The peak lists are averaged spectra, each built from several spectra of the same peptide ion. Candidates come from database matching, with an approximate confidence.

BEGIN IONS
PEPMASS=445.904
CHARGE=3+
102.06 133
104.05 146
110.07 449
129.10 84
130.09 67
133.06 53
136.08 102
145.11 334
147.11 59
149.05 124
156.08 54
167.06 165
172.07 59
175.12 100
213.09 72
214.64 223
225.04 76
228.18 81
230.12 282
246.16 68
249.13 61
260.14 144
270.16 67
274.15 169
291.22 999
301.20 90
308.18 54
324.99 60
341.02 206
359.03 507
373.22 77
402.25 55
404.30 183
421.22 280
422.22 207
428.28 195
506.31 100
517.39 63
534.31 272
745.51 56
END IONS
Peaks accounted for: 291.22 is y1, 428.28 is y2, 214.64 is y2^2, 274.15 is b1, 421.22 is b2, 534.31 is b3, 270.16 is y3-H2O^2, 246.16 is a1, 506.31 is a3, 102.06 is imm. E, 104.05 is imm. M, 110.07 is imm. H, 145.11 is tag ion
Matches:
1) (+144.10)-EFLMNEHK(+144.10) | 99%
PTMs: an iTRAQ 4-plex tag on the N-terminus and an iTRAQ 4-plex tag on K8; Elemental formula: C54[13C]6H94N14[15N]2O16S; Monoisotopic mass: 1334.6896 Da; Backbone bonds with an ion: 5 of 7; Order not shown by the fragments: M4-E6

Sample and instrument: The sample was sourced from Plasmodium falciparum. Precursor fragmentation: HCD.